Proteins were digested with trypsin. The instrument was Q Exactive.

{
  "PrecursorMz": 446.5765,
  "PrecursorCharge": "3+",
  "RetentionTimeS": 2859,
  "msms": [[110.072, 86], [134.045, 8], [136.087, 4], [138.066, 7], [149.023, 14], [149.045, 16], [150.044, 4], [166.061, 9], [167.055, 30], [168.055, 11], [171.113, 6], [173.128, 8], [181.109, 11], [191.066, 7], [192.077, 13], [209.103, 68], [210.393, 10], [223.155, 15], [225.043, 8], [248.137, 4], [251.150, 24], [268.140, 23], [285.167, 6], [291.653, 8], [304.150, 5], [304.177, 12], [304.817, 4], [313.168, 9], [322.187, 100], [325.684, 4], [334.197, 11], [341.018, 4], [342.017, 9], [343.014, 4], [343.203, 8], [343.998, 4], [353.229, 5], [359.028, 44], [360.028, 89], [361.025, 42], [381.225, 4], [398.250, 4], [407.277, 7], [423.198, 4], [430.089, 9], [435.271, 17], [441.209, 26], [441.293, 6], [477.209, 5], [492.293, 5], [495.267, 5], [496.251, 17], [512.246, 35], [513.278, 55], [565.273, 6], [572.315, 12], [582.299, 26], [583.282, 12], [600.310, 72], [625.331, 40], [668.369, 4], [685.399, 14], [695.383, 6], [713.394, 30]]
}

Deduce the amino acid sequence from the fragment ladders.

Neutral precursor mass: 1336.708 Da, from m/z 446.5765 at charge 3+.

y series read C-terminus first; origin at water plus a proton (19.018):
y1 134.045: +115.027 = D
y2 191.066: +57.021 = G
y3 304.150: +113.084 = L/I
y4 441.209: +137.059 = H
y5 512.246: +71.037 = A
y6 625.331: +113.085 = L/I
Last y ion to whole peptide (MH+): 712.38 = a gap (residues unknown)

b ladder, read from the N-terminal end, beginning with a proton (1.007):
b2 285.167: +284.160 = a gap consistent with Q + R
b3 398.250: +113.083 = L/I
b4 513.278: +115.028 = D
b5 600.310: +87.032 = S
b6 713.394: +113.084 = L/I

Sequence with mass gaps: [gap 284.160]LDSLLAHLGD. L stands for leucine or isoleucine, which have the same mass.

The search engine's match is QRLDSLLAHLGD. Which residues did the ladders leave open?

QR weighs 284.160, for the gap of 284.160.
Peptide mass: 1336.710 Da (calculated).

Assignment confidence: almost certain
Fragment annotation: 110.072 imm. H | 134.045 y(1) | 171.113 internal LG | 181.109 internal AH-CO | 191.066 y(2) | 209.103 internal AH | 223.155 internal HL-CO | 248.137 b(4)-H2O²⁺ | 251.150 internal HL | 268.140 b(2)-NH3 | 285.167 b(2) | 291.653 b(5)-H2O²⁺ | 304.150 y(3) | 313.168 y(6)²⁺ | 322.187 internal LAH | 381.225 b(3)-NH3 | 398.250 b(3) | 423.198 y(4)-H2O | 435.271 internal LLAH | 441.209 y(4) | 495.267 b(4)-H2O | 496.251 b(4)-NH3 | 512.246 y(5) | 513.278 b(4) | 572.315 a(5) | 582.299 b(5)-H2O | 583.282 b(5)-NH3 | 600.310 b(5) | 625.331 y(6) | 685.399 a(6) | 695.383 b(6)-H2O | 713.394 b(6)